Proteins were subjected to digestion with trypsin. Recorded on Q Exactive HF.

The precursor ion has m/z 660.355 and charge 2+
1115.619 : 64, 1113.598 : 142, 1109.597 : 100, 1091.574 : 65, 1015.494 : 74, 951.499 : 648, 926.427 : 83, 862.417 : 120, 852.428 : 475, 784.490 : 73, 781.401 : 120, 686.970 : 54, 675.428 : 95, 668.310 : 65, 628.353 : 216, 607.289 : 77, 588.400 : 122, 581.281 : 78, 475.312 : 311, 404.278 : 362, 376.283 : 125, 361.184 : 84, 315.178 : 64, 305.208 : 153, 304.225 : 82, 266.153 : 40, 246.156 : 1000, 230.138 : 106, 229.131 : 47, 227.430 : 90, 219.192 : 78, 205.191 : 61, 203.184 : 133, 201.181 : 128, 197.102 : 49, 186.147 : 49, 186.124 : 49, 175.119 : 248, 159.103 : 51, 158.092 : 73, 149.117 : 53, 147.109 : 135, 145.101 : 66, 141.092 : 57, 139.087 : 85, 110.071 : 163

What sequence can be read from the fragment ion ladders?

From precursor m/z 660.355 and charge 2+, the neutral mass comes to 1318.695 Da.

In the y series, reading runs from the C-terminus and begins at water plus a proton (19.018):
y1 175.119: +156.101 = R
y2 246.156: +71.037 = A
y3 361.184: +115.028 = D
Gap from the last y ion to MH+: 958.52 = a gap, not read here

b ions, from the N-terminus, starting at a proton (1.007):
b1 404.278: +403.271 = V with the terminal +304.21
b2 475.312: +71.034 = A
b3 588.400: +113.088 = L/I
b4 675.428: +87.028 = S

Given the precursor mass, the b ion at 675.428 and the y ion at 361.184 break bonds that are 284.10 apart: possibly H + M(+15.99) (order not shown)

From these steps alone: [+304.2054]-VALS[gap 284.10]DAR. Any L could be I.

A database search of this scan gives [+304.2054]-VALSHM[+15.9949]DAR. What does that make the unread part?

HM[+15.9949] weighs 284.094, for the gap of 284.10.
Calculated mass 1318.697 Da; observed 1318.695 Da.

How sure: 0.99
Labelled peaks: 110.071: imm. H, 158.092: y1-NH3, 175.119: y1, 229.131: y2-NH3, 246.156: y2, 361.184: y3, 376.283: a1, 404.278: b1, 475.312: b2, 581.281: y5-CH4SO, 588.400: b3, 628.353: precursor-CH4SO++, 668.310: y6-CH4SO, 675.428: b4, 852.428: y8-CH4SO